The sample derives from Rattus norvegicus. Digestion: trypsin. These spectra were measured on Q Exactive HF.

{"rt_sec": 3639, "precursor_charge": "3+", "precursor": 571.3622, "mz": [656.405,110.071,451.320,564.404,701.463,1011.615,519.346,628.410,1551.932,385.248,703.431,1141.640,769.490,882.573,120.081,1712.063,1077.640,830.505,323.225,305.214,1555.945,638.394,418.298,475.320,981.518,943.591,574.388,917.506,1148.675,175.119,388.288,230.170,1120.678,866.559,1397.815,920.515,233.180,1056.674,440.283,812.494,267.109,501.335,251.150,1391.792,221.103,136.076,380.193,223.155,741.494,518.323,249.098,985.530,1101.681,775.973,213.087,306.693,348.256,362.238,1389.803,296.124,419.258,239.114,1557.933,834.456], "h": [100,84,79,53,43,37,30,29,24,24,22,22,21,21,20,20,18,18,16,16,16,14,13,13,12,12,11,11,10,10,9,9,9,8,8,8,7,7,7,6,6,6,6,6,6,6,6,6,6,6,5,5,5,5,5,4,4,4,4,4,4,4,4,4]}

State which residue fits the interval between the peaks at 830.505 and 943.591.
For a gap of 113.086, the match is leucine or isoleucine (L/I), with residue mass 113.084.

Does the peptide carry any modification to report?
Yes. Modification list: a TMTpro tag on the N-terminus and a TMTpro tag on K9.

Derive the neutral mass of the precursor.
The expression (m/z − 1.00728) × 3 evaluates to 1711.065 Da.

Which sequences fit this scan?
(tmtpro)-LTHLIEHLK(tmtpro), probability 99%

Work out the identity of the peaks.
imm. H (110.071) | internal TH-H2O (221.103) | internal HL-CO (223.155) | internal TH (239.114) | internal EH-H2O (249.098) | internal HL (251.150) | internal EH (267.109) | whole tag (305.214) | internal IEH (380.193) | b4++ (385.248) | b1 (418.298) | y1 (451.320) | b2-H2O (501.335) | b2 (519.346) | y2 (564.404) | a3 (628.410) | b3-H2O (638.394) | b3 (656.405) | y3 (701.463) | a4 (741.494) | b4 (769.490) | y4-H2O (812.494) | y4 (830.505) | b5 (882.573) | y5 (943.591) | b6 (1011.615) | y6 (1056.674) | a7 (1120.678) | b7 (1148.675) | prec (1712.063)

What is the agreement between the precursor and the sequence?
Error +0.3 ppm vs. calculated m/z 571.3620.

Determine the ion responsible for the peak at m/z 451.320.
That's y1 at m/z 451.320, in other words the last residue (K), charge 1+.